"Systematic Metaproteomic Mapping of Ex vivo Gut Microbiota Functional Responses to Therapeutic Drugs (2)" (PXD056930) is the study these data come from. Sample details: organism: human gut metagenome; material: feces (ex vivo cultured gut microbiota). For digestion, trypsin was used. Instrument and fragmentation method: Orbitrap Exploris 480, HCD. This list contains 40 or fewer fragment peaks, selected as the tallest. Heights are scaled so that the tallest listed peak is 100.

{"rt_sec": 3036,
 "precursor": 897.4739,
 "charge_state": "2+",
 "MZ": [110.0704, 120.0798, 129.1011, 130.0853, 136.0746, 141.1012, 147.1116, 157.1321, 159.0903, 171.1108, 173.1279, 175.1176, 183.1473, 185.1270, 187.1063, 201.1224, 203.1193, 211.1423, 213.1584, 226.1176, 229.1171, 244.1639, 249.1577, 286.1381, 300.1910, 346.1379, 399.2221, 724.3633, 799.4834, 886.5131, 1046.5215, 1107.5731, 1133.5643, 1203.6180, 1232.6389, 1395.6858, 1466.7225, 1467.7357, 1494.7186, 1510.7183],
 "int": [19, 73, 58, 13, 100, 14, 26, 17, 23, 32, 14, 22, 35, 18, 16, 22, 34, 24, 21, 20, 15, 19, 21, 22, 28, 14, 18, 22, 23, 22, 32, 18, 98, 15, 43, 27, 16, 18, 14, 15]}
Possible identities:
  IGLDYVSC[+57.0215]SPFRVPIA (prob. 0.90)
Modifications: carbamidomethylation on C8 | Formula: C82H128N20O23S | Monoisotopic mass: 1792.9182 Da | Error: +8.4 ppm | Intensity explained: 59% | Cleavages seen: 9 of 15 | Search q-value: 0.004 | Measured neutral mass: 1792.933 Da
What each peak is: [(136.07, "imm(Y)"), (1133.56, "y10"), (120.08, "imm(F)"), (1232.64, "y11"), (183.15, "internal PI-CO"), (171.11, "b2"), (300.19, "y3"), (1395.69, "b12"), (211.14, "internal PI"), (799.48, "y7"), (886.51, "y8"), (201.12, "internal LD-CO"), (286.14, "internal GLD"), (399.22, "b4"), (185.13, "y2-H2O"), (187.11, "internal VS"), (229.12, "internal LD"), (1510.72, "y13"), (1494.72, "b13")]